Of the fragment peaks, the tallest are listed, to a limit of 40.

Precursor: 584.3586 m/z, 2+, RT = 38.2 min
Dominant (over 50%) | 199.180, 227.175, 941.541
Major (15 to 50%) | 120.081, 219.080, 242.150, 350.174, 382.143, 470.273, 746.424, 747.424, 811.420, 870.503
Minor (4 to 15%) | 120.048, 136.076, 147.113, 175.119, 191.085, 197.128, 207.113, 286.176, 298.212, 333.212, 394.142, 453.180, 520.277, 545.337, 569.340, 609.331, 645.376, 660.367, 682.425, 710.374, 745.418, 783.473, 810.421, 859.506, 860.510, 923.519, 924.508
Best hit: LLASTLVHSVK
Probability correct: 99%
Alternatives: n/a
Elemental formula: C53H94N14O15
Monoisotopic mass: 1166.7023 Da
Mass error: +0.3 ppm
Intensity explained: 44%
Bond coverage: 8 of 10
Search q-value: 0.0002
Organism: Mus musculus
Neutral mass: 1166.703 Da
Residues the ladder does not order: S9-V10
Peak identities:
y1: 147.113
a2: 199.180
b2: 227.175
b3: 298.212
y3: 333.212
y4: 470.273
y5: 569.340
y6: 682.425
y7: 783.473
y8: 870.503
y9-NH3: 924.508
y9: 941.541

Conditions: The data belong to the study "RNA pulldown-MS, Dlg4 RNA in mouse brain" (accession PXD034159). The sample was obtained from Mus musculus. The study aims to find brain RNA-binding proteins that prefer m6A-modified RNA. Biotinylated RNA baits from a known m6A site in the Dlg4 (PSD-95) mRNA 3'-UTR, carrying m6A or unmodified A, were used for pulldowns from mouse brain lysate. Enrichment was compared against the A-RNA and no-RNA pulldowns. Sample conditions: material: brain lysate; extract: RNA pulldown eluate (biotin elution). Proteins were subjected to digestion with trypsin. Acquisition instrument: Q Exactive HF.